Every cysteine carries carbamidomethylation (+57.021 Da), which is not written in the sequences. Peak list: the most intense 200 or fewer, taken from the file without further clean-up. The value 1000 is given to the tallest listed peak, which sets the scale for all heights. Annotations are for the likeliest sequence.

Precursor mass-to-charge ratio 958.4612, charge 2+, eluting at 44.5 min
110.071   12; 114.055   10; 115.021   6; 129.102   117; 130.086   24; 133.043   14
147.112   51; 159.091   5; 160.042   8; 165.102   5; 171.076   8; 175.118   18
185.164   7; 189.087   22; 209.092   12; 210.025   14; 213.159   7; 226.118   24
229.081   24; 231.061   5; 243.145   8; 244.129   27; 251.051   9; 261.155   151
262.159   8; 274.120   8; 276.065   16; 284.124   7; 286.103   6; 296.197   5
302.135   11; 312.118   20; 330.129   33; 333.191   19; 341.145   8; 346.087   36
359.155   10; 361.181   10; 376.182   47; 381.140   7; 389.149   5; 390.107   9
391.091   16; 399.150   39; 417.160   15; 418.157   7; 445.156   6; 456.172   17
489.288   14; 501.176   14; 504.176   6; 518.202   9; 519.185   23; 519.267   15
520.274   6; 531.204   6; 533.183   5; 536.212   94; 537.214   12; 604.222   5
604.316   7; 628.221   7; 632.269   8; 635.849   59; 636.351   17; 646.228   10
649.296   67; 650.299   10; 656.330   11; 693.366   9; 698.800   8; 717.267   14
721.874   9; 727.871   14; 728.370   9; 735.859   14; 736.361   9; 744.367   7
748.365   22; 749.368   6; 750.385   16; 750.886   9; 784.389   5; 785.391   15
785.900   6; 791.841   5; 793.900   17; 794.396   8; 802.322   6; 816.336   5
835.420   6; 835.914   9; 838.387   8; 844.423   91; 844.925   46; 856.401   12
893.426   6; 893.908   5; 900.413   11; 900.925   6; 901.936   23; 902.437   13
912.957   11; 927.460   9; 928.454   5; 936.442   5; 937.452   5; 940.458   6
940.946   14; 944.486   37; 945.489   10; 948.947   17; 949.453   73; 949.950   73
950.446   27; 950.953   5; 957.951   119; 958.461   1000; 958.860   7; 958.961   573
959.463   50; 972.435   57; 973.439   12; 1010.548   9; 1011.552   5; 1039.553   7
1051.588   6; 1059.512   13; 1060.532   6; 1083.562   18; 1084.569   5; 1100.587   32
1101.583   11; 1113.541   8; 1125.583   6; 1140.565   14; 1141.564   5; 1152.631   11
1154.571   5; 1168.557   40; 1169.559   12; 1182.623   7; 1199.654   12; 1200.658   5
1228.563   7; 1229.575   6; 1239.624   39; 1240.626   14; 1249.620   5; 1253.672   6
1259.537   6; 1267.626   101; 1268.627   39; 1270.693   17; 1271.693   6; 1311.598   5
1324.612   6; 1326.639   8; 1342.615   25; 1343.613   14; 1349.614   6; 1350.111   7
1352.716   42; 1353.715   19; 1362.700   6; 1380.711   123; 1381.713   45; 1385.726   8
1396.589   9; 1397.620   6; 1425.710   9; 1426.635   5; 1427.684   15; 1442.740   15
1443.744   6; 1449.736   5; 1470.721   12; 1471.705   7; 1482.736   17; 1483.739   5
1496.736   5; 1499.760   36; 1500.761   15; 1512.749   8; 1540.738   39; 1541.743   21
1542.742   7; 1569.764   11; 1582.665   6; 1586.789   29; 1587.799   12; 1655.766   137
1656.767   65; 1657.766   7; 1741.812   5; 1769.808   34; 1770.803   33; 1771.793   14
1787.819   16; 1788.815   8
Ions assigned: 147.112 [y1 +K], 261.155 [y2 +N], 376.182 [y3 +D], 536.212 [y4 +C], 649.296 [y5 +I], 748.365 [y6 +V], 944.486 [y8 +PV], 1100.587 [y9 +R], 1199.654 [y10 +V], 1270.693 [y11 +A], 635.849 [y11 2+], 1385.726 [y12 +D], 693.366 [y12 2+], 1442.740 [y13 +G], 721.874 [y13 2+], 1499.760 [y14 +G], 750.385 [y14 2+], 1586.789 [y15 +S], 793.900 [y15 2+], 844.423 [y16 2+ +T], 901.936 [y17 2+ +D], 114.055 [b1 +(+42.01)-A], 229.081 [b2 +D], 330.129 [b3 +T], 417.160 [b4 +S], 531.204 [b6 +GG], 646.228 [b7 +D], 717.267 [b8 +A], 816.336 [b9 +V], 972.435 [b10 +R], 1168.557 [b12 +PV], 1267.626 [b13 +V], 1380.711 [b14 +I], 1540.738 [b15 +C], 1655.766 [b16 +D], 1769.808 [b17 +N], 129.102 [y1-H2O], 130.086 [y1-NH3], 243.145 [y2-H2O], 244.129 [y2-NH3], 359.155 [y3-NH3], 518.202 [y4-H2O], 519.185 [y4-NH3], 632.269 [y5-NH3], 927.460 [y8-NH3], 1083.562 [y9-NH3], 1182.623 [y10-NH3], 1253.672 [y11-NH3], 1425.710 [y13-NH3], 1482.736 [y14-NH3], 1569.764 [y15-NH3], 785.391 [y15-NH3 2+], 835.420 [y16-H2O 2+], 835.914 [y16-NH3 2+], 893.426 [y17-NH3 2+], 312.118 [b3-H2O], 399.150 [b4-H2O], 456.172 [b5-H2O], 628.221 [b7-H2O], 1249.620 [b13-H2O], 1362.700 [b14-H2O], 302.135 [a3], 1140.565 [a12], 1239.624 [a13], 1352.716 [a14], 1512.749 [a15], 1741.812 [a17], 949.453 [parent-H2O 2+], 958.461 [parent 2+], 171.076 [int. TS-H2O], 185.164 [int. VI-CO], 189.087 [int. TS], 213.159 [int. VI], 274.120 [int. IC], 276.065 [int. CD], 296.197 [int. PVV], 389.149 [int. ICD], 390.107 [int. CDN], 133.043 [Imm-C(cam)], 262.159 [y2 isotope], 537.214 [y4 isotope], 636.351 [y11 2+ isotope], 650.299 [y5 isotope], 749.368 [y6 isotope], 750.886 [y14 2+ isotope], 794.396 [y15 2+ isotope], 844.925 [y16 2+ isotope], 902.437 [y17 2+ isotope], 945.489 [y8 isotope], 949.950 [parent-H2O 2+ isotope], 950.446 [parent-H2O 2+ 2nd isotope], 950.953 [parent-H2O 2+ 3rd isotope], 958.961 [parent 2+ isotope], 959.463 [parent 2+ 2nd isotope], 973.439 [b10 isotope], 1084.569 [y9-NH3 isotope], 1101.583 [y9 isotope], 1141.564 [a12 isotope], 1169.559 [b12 isotope], 1200.658 [y10 isotope], 1240.626 [a13 isotope], 1268.627 [b13 isotope], 1271.693 [y11 isotope], 1353.715 [a14 isotope], 1381.713 [b14 isotope], 1443.744 [y13 isotope], 1483.739 [y14-NH3 isotope], 1500.761 [y14 isotope], 1541.743 [b15 isotope], 1542.742 [b15 2nd isotope], 1587.799 [y15 isotope], 1656.767 [b16 isotope], 1657.766 [b16 2nd isotope], 1770.803 [b17 isotope], 1771.793 [b17 2nd isotope]
Candidates, best first:
1. (+42.01)-ADTSGGDAVRPVVICDNK 0.99
Monoisotopic mass: 1914.9105 Da | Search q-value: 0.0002 | Neutral mass: 1914.908 Da | Stretches of unproven order: P11-V12

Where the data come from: The sample: organism: Glycine max; material: soybean protein isolate; extract: alkaline extraction, acid precipitation, soluble at pH 7.2, ultrafiltration 3 kDa. The digest was prepared with trypsin. The spectra come from Orbitrap Exploris 480, and fragmentation was by HCD.